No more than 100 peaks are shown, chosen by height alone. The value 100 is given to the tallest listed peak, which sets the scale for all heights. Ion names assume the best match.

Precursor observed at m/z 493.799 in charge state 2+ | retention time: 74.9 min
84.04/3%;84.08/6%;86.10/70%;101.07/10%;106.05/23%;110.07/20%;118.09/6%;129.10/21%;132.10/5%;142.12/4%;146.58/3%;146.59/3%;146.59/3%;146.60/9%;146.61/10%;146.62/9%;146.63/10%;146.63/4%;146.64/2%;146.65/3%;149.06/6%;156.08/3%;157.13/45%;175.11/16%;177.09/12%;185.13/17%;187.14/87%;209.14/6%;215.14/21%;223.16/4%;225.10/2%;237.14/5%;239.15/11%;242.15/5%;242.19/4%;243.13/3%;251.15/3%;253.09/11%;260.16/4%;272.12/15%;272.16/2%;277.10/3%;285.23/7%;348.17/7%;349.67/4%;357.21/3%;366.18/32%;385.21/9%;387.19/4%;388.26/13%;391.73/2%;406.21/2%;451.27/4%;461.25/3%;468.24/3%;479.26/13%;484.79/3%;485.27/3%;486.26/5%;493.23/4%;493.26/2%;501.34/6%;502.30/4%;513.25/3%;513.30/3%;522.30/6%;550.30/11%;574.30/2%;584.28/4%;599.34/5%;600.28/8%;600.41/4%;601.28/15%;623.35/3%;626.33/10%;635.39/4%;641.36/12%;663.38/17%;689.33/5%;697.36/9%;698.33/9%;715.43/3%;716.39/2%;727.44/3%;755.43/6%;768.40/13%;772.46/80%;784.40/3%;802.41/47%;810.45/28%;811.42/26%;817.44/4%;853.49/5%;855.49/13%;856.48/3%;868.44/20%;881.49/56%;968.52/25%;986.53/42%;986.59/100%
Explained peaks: 84.04 imm. Q-NH3 | 84.08 imm. K-NH3 | 86.10 imm. L/I | 101.07 imm. Q | 132.10 y1 | 187.14 a2 | 215.14 b2 | 242.15 y2-H2O | 243.13 y2-NH3 | 260.16 y2 | 272.12 internal GDV | 272.16 b3 | 385.21 internal IGDV | 387.19 b4 | 388.26 y3 | 468.24 b5-H2O | 484.79 prec-H2O++ | 486.26 b5 | 501.34 y4 | 599.34 b6 | 600.41 y5 | 715.43 y6 | 727.44 b7 | 755.43 y7-NH3 | 772.46 y7 | 855.49 b8 | 986.59 prec
Match: TIGDVIKQL
Confidence: near certain, 99%
Theoretical neutral mass: 985.5808 Da
Matched intensity: 39%
Bond coverage: 7 of 8
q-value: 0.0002
Source protein: Elongator complex protein 3 (ELP3, Q9H9T3)
Protein positions: 18-26
Another precursor seems to contribute: AIIDHIFAS, charge 2, m/z 493.77; its peaks: 106.05 y1 | 177.09 y2 | 185.13 b2 | 550.30 b5 | 574.30 y5 | 663.38 b6 | 689.33 y6 | 802.41 y7 | 810.45 b7 | 881.49 b8

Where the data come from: Organism: Homo sapiens. Sample conditions: run type: fraction series; strain: SK-N-MC expressing HLA-A*02:01; material: cells; health: Ewing sarcoma; treatment: untreated; extract: HLA class I peptides (bb7.2 immunoprecipitation); fraction: 4. These peptides were analyzed without prior protease digestion. The measurements were made on Orbitrap Fusion.